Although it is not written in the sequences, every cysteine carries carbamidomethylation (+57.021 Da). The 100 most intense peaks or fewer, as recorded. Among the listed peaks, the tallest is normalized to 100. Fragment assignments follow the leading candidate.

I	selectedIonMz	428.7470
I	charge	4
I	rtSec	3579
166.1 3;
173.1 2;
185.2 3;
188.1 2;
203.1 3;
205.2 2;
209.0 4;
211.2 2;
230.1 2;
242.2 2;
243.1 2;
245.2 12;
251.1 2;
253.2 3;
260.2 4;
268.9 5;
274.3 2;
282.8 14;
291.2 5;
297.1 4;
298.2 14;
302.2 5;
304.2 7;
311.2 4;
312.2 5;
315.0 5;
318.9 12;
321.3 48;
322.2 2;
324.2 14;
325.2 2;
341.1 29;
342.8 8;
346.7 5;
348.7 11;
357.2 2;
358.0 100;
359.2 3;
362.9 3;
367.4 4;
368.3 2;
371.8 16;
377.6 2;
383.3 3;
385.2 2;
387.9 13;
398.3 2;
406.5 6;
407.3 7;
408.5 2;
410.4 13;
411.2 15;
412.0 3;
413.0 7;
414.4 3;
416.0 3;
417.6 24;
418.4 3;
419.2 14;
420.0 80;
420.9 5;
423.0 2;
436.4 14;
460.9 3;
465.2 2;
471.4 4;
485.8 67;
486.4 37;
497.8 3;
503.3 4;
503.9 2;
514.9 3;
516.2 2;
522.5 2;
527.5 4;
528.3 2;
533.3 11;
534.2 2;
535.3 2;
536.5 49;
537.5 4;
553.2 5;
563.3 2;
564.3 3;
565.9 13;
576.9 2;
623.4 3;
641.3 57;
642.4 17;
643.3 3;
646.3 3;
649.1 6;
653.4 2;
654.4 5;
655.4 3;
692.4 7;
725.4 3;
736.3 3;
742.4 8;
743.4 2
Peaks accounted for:
  302.2 y2
  641.3 y5
  321.3 y5^2
  742.4 y6
  371.8 y6^2
  564.3 b5
  282.8 b5^2
  387.9 b7^2
  436.4 b8^2
  485.8 b9^2
  324.2 b9^3
  536.5 b10^2
  358.0 b10^3
  565.9 y10-18^2
  642.4 y5 iso1
  743.4 y6 iso1
Assignment: KQHGIPIPVTPKNPW
Reliability: very strong
Backbone bonds with an ion: 6 of 14 | Protein's organism: Homo sapiens | Specificity: one end was not made by the enzyme

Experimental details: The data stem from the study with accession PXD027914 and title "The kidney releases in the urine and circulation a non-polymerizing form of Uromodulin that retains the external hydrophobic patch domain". Sampled organism(s): Homo sapiens. The sample: method: Orbitrap Fusion Lumos, chymotrypsin digest, CID. Digestion protease: chymotrypsin. How were the ions fragmented? By CID. Low-resolution MS/MS; allow 0.5 m/z on fragment masses.